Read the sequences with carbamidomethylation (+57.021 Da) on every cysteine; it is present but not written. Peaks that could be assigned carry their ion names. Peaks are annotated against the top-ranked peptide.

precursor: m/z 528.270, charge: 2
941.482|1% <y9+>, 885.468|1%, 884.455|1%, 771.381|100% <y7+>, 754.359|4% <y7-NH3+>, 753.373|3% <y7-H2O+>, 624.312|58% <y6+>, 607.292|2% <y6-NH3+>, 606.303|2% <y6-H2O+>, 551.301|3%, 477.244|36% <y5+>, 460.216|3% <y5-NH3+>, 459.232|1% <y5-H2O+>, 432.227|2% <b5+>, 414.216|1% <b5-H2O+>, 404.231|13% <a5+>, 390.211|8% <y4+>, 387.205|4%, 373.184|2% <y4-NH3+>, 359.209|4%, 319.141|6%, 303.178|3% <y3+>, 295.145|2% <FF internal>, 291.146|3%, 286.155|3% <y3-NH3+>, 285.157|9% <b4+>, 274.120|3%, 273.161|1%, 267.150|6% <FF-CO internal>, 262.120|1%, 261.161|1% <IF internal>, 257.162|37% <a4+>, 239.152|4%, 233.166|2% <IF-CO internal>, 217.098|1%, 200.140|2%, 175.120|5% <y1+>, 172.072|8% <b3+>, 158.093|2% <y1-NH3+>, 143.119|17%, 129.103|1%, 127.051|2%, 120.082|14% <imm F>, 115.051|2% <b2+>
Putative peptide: GGGIFFSSGAR - 99%
Modified residues: none
Molecular formula: C47H70N14O14
Monoisotopic mass: 1054.5196 Da
Backbone bonds with an ion: 8 of 10
Protein: Cytochrome P450 2W1 (CYP2W1, Q8TAV3)
Position in protein: 111-121
Neutral mass: 1054.525 Da
Order not shown by the fragments: G9-A10

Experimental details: The sample analysed here came from Homo sapiens. The enzyme used for digestion was trypsin. Fragment ions were generated by HCD.